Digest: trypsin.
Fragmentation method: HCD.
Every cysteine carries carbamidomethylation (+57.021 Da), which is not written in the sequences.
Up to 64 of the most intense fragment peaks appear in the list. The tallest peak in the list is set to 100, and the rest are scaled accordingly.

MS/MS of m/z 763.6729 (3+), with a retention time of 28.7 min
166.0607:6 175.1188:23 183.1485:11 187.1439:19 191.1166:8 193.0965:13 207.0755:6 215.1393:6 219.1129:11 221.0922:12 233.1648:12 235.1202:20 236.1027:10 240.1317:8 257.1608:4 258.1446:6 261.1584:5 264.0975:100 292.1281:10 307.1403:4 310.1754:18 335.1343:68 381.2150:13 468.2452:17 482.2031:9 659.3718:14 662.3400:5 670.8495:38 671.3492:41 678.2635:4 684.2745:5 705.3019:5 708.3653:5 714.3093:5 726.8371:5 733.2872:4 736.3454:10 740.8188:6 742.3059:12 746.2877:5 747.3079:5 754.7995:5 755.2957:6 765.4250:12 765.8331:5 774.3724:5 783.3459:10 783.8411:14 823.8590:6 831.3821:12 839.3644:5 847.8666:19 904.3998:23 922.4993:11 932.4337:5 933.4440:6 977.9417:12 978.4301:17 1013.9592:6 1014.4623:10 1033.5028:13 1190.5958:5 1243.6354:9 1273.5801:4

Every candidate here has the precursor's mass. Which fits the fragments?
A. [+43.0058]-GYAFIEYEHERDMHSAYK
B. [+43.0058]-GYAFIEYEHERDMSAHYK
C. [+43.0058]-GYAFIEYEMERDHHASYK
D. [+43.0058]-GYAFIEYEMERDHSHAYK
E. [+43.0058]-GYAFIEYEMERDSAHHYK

A, sequence [+43.0058]-GYAFIEYEHERDMHSAYK. b and y ions matched: 12 for A, 10 for B, 10 for C, 10 for D and 9 for E.

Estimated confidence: 99%
Peaks accounted for:
191.1166,internal AF-CO
219.1129,internal AF
233.1648,internal FI-CO
236.1027,a(2)
261.1584,internal FI
264.0975,b(2)
307.1403,a(3)
310.1754,y(2)
335.1343,b(3)
381.2150,y(3)
468.2452,y(4)
482.2031,b(4)
736.3454,y(6)
783.3459,y(12) 2+
783.8411,y(12) 2+ isotope
847.8666,y(13) 2+
904.3998,y(14) 2+
977.9417,y(15) 2+
1273.5801,y(10)